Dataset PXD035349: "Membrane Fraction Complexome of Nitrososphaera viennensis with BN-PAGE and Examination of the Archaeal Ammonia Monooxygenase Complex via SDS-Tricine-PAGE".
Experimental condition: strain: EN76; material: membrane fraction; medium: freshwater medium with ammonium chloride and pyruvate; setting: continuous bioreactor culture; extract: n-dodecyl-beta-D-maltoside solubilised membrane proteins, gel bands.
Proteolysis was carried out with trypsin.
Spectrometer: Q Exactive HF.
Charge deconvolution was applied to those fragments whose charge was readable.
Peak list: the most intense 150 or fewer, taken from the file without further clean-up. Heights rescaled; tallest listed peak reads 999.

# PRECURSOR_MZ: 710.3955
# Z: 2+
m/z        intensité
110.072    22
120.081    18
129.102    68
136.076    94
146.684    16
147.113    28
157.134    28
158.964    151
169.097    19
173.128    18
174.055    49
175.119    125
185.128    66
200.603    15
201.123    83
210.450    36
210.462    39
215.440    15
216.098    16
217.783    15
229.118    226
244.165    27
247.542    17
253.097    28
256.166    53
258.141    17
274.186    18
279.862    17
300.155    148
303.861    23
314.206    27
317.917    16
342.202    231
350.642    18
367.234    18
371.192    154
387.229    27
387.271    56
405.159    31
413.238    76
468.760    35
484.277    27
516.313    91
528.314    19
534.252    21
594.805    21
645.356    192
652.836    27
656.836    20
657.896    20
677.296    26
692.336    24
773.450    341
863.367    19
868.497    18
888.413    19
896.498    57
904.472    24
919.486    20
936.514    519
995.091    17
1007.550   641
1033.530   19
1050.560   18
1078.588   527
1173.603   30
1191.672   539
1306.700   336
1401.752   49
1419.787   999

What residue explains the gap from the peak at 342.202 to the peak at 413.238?
The gap equals 71.036 and corresponds to alanine (A), which has a residue mass of 71.037.

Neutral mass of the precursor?
From (m/z − 1.00728) × 2 we get 1418.776 Da.

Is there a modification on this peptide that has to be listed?
No.

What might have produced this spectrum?
IDLAAYKEELVR
Probability: 0.99

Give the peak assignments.
136.08 Y immonium
157.13 internal LA-CO
175.12 y(1)
185.13 internal LA
201.12 a(2)
229.12 b(2)
256.17 internal LAA
274.19 y(2)
300.16 internal DLA
314.21 a(3)
342.20 b(3)
371.19 internal DLAA
387.23 y(6) 2+
387.27 y(3)
413.24 b(4)
468.76 y(7) 2+
484.28 b(5)
516.31 y(4)
645.36 y(5)
773.45 y(6)
904.47 b(8)
919.49 y(7)-NH3
936.51 y(7)
1007.55 y(8)
1078.59 y(9)
1191.67 y(10)
1306.70 y(11)
1419.79 precursor